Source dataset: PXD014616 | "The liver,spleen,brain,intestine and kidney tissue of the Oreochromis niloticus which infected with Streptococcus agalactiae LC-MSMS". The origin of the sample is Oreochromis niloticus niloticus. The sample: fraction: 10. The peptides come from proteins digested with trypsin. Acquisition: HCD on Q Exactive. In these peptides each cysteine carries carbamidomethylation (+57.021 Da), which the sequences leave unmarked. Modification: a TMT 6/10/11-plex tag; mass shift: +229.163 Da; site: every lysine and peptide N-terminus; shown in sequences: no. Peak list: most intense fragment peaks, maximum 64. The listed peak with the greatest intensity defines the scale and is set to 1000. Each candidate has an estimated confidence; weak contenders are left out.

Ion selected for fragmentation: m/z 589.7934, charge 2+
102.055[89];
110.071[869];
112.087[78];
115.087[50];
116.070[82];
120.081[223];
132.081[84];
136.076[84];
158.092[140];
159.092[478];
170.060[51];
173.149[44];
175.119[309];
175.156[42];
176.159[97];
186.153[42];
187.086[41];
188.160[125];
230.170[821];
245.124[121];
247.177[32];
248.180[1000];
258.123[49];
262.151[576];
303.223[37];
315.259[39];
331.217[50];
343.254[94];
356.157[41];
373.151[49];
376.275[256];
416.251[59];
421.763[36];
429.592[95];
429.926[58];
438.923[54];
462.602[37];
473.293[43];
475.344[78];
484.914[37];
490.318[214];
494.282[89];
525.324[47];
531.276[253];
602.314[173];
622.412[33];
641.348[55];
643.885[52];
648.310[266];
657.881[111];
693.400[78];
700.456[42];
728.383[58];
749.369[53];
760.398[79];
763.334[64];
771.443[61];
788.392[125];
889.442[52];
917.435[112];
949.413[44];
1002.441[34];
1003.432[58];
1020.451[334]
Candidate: WDAWESR (near certain)
Mods: only the fixed ones; Monoisotopic mass: 1177.5719 Da; Precursor mass error: +0.3 ppm; Matched intensity: 42%; Bond coverage: 6 of 6; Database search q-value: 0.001; Taxon: Oreochromis niloticus; Measured neutral mass: 1177.572 Da
Labelled peaks:
imm E	102.055
imm R-17	112.087
y1-17	158.092
imm W	159.092
y1	175.119
intact tag	230.170
y2-17	245.124
y2	262.151
internal DAW	373.151
b1	416.251
b2	531.276
b3	602.314
y5	648.310
a4	760.398
y6	763.334
b4	788.392
a5	889.442
b5	917.435